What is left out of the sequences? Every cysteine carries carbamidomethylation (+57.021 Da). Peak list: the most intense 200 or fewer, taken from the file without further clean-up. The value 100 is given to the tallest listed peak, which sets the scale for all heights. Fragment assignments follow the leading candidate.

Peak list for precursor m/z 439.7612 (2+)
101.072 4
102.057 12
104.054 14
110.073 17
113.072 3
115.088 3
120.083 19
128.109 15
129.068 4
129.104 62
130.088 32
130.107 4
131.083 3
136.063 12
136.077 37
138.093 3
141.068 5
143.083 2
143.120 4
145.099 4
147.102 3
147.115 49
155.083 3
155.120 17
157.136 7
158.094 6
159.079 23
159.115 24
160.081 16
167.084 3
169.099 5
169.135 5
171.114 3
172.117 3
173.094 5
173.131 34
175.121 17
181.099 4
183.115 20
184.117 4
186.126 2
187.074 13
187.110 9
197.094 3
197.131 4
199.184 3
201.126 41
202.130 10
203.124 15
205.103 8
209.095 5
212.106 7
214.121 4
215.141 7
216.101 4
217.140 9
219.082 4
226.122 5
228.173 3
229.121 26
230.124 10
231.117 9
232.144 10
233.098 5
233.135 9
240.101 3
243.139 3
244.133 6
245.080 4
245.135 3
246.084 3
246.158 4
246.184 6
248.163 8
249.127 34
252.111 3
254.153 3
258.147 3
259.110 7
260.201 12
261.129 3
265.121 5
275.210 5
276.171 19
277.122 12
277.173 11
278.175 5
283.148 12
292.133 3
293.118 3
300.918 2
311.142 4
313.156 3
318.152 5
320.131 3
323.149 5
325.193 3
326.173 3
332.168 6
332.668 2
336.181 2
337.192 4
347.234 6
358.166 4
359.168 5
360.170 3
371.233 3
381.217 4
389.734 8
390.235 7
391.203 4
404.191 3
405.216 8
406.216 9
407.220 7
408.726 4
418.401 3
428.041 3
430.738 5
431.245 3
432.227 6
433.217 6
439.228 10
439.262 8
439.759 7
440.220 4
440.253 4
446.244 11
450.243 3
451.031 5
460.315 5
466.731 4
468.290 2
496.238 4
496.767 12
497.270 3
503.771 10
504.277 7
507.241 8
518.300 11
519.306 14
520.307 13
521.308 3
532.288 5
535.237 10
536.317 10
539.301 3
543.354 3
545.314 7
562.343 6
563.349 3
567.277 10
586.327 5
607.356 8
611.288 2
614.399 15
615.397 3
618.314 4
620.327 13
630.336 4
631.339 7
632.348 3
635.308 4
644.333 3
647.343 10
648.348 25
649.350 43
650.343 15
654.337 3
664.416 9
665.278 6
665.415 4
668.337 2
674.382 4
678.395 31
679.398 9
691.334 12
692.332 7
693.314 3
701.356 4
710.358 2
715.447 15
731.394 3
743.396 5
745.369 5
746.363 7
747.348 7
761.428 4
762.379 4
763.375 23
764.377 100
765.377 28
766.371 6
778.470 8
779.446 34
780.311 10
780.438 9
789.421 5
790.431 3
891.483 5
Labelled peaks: 147.115 [y1] | 248.163 [y2] | 347.234 [y3] | 460.315 [y4] | 607.356 [y5] | 678.395 [y6] | 779.446 [y7] | 201.126 [b2] | 532.288 [b5] | 129.104 [y1-H2O] | 130.088 [y1-NH3] | 543.354 [y5-CH4SO] | 614.399 [y6-CH4SO] | 715.447 [y7-CH4SO] | 761.428 [y7-H2O] | 381.217 [y7-H2O(2+)] | 183.115 [b2-H2O] | 254.153 [b3-H2O] | 468.290 [b5-CH4SO] | 173.131 [a2] | 439.759 [p(2+)] | 320.131 [int(TAM[+15.9949])] | 332.168 [int(AM[+15.9949]I)] | 433.217 [int(TAM[+15.9949]I)] | 104.054 [imm. M] | 130.107 [y1-H2O M+1] | 184.117 [b2-H2O M+1] | 202.130 [b2 M+1] | 615.397 [y6-CH4SO M+1] | 679.398 [y6 M+1]
Top candidate: VTAM[+15.9949]IVTK
Estimated confidence: firm
Intensity explained: 25%; Backbone bonds with an ion: 7 of 7; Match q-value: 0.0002; Stretches of unproven order: none

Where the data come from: Recorded for this sample: material: bacterial cells; medium: meat simulation medium; time: exponential growth phase. Enzyme used for proteolysis: trypsin. Acquisition details: instrument Q Exactive HF-X, fragmentation HCD.